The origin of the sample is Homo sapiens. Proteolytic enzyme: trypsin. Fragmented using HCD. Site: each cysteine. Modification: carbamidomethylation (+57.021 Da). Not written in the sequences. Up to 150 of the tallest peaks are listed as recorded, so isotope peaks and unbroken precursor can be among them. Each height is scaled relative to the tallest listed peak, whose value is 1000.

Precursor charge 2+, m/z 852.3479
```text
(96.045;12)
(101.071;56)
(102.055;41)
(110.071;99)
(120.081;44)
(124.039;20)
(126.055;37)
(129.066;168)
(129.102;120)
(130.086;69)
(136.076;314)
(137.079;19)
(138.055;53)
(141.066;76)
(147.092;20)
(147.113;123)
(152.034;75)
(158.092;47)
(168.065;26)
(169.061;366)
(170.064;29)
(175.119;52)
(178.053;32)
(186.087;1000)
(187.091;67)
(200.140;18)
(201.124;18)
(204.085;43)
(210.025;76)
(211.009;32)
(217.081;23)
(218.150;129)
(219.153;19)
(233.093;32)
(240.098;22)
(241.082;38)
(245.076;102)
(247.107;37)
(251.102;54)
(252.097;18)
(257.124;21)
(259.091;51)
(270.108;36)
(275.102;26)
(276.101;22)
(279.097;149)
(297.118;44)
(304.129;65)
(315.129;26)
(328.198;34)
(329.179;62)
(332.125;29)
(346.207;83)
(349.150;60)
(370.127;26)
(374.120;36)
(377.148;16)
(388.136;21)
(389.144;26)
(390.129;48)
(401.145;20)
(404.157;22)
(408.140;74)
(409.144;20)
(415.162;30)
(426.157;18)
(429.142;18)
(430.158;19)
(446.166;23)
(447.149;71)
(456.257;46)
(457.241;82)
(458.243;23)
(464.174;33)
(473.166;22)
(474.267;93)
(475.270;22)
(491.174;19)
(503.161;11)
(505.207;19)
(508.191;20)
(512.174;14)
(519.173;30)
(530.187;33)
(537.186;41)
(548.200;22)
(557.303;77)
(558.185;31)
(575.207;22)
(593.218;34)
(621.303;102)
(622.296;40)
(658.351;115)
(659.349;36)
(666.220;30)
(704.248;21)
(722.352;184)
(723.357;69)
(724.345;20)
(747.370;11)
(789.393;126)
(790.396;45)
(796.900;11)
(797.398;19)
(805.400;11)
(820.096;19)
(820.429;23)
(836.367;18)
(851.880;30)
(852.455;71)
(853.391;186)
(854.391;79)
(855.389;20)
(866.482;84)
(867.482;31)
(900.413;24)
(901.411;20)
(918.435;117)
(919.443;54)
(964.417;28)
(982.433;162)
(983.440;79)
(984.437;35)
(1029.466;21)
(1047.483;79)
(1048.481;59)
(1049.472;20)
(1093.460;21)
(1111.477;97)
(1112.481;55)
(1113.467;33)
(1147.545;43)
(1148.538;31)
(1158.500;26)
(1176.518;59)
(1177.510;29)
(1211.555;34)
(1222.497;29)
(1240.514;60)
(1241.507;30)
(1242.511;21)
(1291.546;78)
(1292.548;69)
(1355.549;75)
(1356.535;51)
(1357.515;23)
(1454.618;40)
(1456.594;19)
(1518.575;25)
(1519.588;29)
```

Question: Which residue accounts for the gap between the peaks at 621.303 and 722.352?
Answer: For a gap of 101.049, the match is threonine (T), with residue mass 101.048.

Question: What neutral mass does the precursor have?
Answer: With 1.00728 as the proton mass, (m/z − 1.00728) × 2 = 1702.681 Da.

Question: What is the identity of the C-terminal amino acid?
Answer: Lysine, written K.

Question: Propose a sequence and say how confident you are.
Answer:
1. GQYDEEEMTM(ox)QQAK - 99%

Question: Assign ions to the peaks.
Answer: 101.071 imm Q | 102.055 imm E | 129.102 y1-18 | 130.086 y1-17 | 136.076 imm Y | 137.079 imm Y iso1 | 147.113 y1 | 158.092 a2 | 169.061 b2-17 | 170.064 b2-17 iso1 | 186.087 b2 | 187.091 b2 iso1 | 200.140 y2-18 | 201.124 y2-17 | 217.081 internal DE-28 | 218.150 y2 | 219.153 y2 iso1 | 233.093 internal MT | 241.082 internal EE-18 | 245.076 internal DE | 251.102 internal YD-28 | 257.124 internal QQ | 259.091 internal EE | 276.101 internal M(ox)Q | 279.097 internal YD | 328.198 y3-18 | 329.179 y3-17 | 332.125 b3-17 | 346.207 y3 | 349.150 b3 | 370.127 internal EEE-18 | 374.120 internal DEE | 377.148 internal TM(ox)Q | 388.136 internal EEE | 390.129 internal YDE-18 | 404.157 internal M(ox)QQ | 408.140 internal YDE | 409.144 internal YDE iso1 | 446.166 b4-18 | 447.149 b4-17 | 456.257 y4-18 | 457.241 y4-17 | 458.243 y4-17 iso1 | 464.174 b4 | 474.267 y4 | 475.270 y4 iso1 | 503.161 internal DEEE | 505.207 internal TM(ox)QQ | 508.191 internal MTM(ox)Q | 519.173 internal EEEM | 537.186 internal YDEE | 557.303 y5-64 | 575.207 b5-18 | 593.218 b5 | 621.303 y5 | 658.351 y6-64 | 659.349 y6-64 iso1 | 704.248 b6-18 | 722.352 y6 | 723.357 y6 iso1 | 789.393 y7-64 | 790.396 y7-64 iso1 | 836.367 y7-17 | 918.435 y8-64 | 919.443 y8-64 iso1 | 964.417 y8-18 | 982.433 y8 | 983.440 y8 iso1 | 984.437 y8 iso2 | 1047.483 y9-64 | 1048.481 y9-64 iso1 | 1093.460 y9-18 | 1111.477 y9 | 1112.481 y9 iso1 | 1176.518 y10-64 | 1222.497 y10-18 | 1240.514 y10 | 1241.507 y10 iso1 | 1242.511 y10 iso2 | 1291.546 y11-64 | 1292.548 y11-64 iso1 | 1355.549 y11 | 1454.618 y12-64